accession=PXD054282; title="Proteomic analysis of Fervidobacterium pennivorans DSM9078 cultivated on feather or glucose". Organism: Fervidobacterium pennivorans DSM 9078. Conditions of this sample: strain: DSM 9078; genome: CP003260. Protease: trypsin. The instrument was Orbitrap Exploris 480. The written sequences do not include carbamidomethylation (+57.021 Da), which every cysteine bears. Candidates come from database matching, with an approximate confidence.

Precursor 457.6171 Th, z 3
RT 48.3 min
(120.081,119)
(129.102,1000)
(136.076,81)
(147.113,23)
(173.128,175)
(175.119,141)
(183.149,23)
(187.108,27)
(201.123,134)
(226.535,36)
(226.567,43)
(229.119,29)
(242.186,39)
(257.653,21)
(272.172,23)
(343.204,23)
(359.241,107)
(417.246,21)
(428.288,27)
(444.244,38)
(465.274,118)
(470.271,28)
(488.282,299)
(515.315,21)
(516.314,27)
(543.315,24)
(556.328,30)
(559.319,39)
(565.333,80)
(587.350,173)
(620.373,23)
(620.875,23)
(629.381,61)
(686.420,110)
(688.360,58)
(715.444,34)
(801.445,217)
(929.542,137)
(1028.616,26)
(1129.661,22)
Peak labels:
ion	m/z
y1 +R	175.12
y3 +AI	359.24
y4 +E	488.28
y5 +V	587.35
y6 +V	686.42
y7 +D	801.45
y8 +K	929.54
y8(2+)	465.27
y9 +V	1028.62
y10 +T	1129.66
y10(2+)	565.33
y11(2+) +K	629.38
b2 +IK	242.19
y4-H2O	470.27
y10-H2O(2+)	556.33
y11-H2O(2+)	620.37
TV-CO internal	173.13
TV internal	201.12
VE internal	229.12
TVKD internal	444.24
y11-H2O(2+) isotope	620.88
What it could be:
  IKTVKDVVEAIR 0.99
Mods: none; Monoisotopic mass: 1369.8293 Da; Precursor error: +0.1 ppm; Matched intensity: 55%; Bonds covered: 10 of 11; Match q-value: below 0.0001; Neutral mass: 1369.829 Da; Residues whose order the peaks leave open: A10-I11